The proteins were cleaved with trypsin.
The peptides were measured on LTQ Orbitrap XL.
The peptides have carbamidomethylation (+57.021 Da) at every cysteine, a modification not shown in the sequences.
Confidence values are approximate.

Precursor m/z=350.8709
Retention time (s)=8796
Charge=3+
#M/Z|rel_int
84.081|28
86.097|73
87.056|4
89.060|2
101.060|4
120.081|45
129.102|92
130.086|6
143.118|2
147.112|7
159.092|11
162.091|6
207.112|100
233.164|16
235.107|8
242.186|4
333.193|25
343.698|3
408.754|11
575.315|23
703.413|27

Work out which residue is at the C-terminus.
Lysine (K)

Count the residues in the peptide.
Residues: 8.

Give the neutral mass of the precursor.
That works out to 1049.591 Da: (m/z − 1.00728) × 3.

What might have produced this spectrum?
1. SFIKLEWK 99%

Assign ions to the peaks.
* 84.08 = imm K-17
* 86.10 = imm L/I
* 120.08 = imm F
* 129.10 = y1-18
* 130.09 = y1-17
* 147.11 = y1
* 159.09 = imm W
* 207.11 = a2
* 235.11 = b2
* 242.19 = IK internal
* 333.19 = y2
* 343.70 = y5-17^2+
* 408.75 = y6^2+
* 575.32 = y4
* 703.41 = y5

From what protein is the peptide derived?
DNA (cytosine-5-)-methyltransferase (PP_3989, Q88FU3), residues 269 to 276.

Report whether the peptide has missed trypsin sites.
The chain stayed uncut after K4, which makes 1.

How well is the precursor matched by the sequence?
Error in ppm: -0.1 (calculated m/z 350.8709).

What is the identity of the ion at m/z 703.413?
Ion: y5. m/z: 703.413. Corresponds to the last 5 residues (KLEWK), charge 1+.